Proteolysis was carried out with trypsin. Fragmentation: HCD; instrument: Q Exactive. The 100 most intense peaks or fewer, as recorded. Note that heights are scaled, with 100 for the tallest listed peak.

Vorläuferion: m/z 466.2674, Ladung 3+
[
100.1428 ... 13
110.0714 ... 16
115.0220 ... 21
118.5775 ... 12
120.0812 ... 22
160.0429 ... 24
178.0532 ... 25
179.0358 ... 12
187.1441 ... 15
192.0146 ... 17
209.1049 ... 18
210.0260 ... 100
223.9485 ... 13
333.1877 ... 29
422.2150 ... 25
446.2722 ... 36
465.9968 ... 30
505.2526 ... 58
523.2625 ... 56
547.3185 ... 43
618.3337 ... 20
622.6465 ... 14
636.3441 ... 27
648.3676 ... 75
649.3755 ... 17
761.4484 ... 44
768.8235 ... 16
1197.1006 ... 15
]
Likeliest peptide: HAAAATLLTTLASR (prob. 0.99)
Mods: none | Elemental formula: C60H105N19O19 | Bonds covered: 8 of 13 | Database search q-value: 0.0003 | Observed mass: 1395.780 Da
Ion assignments: 110.0714 imm H, 209.1049 b2+, 333.1877 y3+, 422.2150 b5+, 446.2722 y4+, 505.2526 b6-H2O+, 523.2625 b6+, 547.3185 y5+, 618.3337 b7-H2O+, 636.3441 b7+, 648.3676 y6+, 649.3755 y6+ isotope, 761.4484 y7+